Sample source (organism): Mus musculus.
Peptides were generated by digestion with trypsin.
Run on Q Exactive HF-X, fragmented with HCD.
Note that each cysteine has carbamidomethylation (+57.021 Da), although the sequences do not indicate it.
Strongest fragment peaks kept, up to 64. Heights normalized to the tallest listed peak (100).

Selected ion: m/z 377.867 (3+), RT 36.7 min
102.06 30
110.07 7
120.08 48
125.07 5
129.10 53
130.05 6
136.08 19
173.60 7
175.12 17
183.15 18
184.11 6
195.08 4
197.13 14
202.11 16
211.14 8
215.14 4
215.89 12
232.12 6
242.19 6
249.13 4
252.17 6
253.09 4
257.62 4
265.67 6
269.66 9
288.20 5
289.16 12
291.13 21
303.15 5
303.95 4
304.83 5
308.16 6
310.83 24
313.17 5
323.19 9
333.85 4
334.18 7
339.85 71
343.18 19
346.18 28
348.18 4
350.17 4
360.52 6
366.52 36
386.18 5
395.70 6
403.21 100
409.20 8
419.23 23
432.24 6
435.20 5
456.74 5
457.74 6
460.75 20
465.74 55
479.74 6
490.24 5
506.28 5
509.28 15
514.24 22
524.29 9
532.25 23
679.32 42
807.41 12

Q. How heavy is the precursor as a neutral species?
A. 1130.579 Da, the result of (m/z minus 1.00728) times 3.

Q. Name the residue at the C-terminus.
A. Arginine, symbol R.

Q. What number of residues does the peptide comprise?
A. It has 10 residues.

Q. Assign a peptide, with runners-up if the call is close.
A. NPIKFEGGNR (prob. 99%)

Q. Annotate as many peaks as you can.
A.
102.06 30 Imm-E
110.07 7 unassigned
120.08 48 Imm-F
125.07 5 unassigned
129.10 53 unassigned
130.05 6 unassigned
136.08 19 unassigned
173.60 7 y3++
175.12 17 y1+
183.15 18 PI-CO internal
184.11 6 a2+
195.08 4 b2-NH3+
197.13 14 unassigned
202.11 16 y4++
211.14 8 PI internal
215.14 4 unassigned
215.89 12 unassigned
232.12 6 unassigned
242.19 6 IK internal
249.13 4 unassigned
252.17 6 unassigned
253.09 4 unassigned
257.62 4 y5-H2O++
265.67 6 unassigned
269.66 9 unassigned
288.20 5 unassigned
289.16 12 y2+
291.13 21 unassigned
303.15 5 unassigned
303.95 4 unassigned
304.83 5 unassigned
308.16 6 b3-NH3+
310.83 24 unassigned
313.17 5 unassigned
323.19 9 unassigned
333.85 4 unassigned
334.18 7 unassigned
339.85 71 y9+++
343.18 19 unassigned
346.18 28 y3+
348.18 4 unassigned
350.17 4 unassigned
360.52 6 unassigned
366.52 36 unassigned
386.18 5 y4-NH3+
395.70 6 y7-NH3++
403.21 100 y4+
409.20 8 unassigned
419.23 23 unassigned
432.24 6 unassigned
435.20 5 unassigned
456.74 5 unassigned
457.74 6 unassigned
460.75 20 y8++
465.74 55 unassigned
479.74 6 unassigned
490.24 5 unassigned
506.28 5 unassigned
509.28 15 y9++
514.24 22 y5-H2O+
524.29 9 unassigned
532.25 23 y5+
679.32 42 y6+
807.41 12 y7+